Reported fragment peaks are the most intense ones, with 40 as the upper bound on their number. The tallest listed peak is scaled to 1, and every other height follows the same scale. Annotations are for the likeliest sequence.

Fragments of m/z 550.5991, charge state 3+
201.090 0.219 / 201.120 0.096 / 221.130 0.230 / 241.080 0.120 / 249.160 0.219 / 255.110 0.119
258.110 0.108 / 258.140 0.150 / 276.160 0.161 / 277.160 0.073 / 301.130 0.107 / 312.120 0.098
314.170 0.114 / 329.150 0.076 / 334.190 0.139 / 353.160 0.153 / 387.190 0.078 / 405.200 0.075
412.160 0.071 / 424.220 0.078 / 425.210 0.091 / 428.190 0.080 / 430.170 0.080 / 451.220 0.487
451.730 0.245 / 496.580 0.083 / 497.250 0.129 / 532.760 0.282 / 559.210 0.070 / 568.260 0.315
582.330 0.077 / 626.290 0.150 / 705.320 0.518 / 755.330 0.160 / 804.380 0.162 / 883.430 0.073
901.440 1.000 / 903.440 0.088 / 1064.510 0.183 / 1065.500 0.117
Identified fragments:
- y7, 901.440
- y5, 705.320
- y7(2+), 451.220
- y4, 568.260
- y8(2+), 532.760
- y8, 1064.510
- y6, 804.380
- y2, 276.160
- int PVHYEE, 755.330
- y5(2+), 353.160
- int PVHYE, 626.290
- y2-H2O, 258.140
- int PVH, 334.190
- int YPVH, 497.250
- b3-H2O, 255.110
- b10-NH3, 1065.500
- int EAL, 314.170
- int QE, 258.110
- int HY, 301.130
- int HYE, 430.170
- y3-H2O, 387.190
- y3, 405.200
- y7-H2O, 883.430
- int HYE-H2O, 412.160
- int HYEE, 559.210
Proposed peptide: GSQEALYPVHYEEK, probability 0.99
PTMs: none | Monoisotopic mass: 1648.7733 Da | Precursor error: +1.3 ppm | Share of listed intensity explained: 73% | Cleavages seen: 7 of 13 | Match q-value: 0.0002 | Neutral mass: 1648.775 Da | Specificity: one end was not made by the enzyme | Residues the ladder does not order: G1-L6, E13-K14

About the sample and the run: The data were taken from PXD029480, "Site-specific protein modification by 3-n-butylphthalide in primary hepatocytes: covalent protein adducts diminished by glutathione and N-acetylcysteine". Sampled organism(s): Rattus norvegicus. Digest: trypsin. Analysis was carried out on Q Exactive HF-X.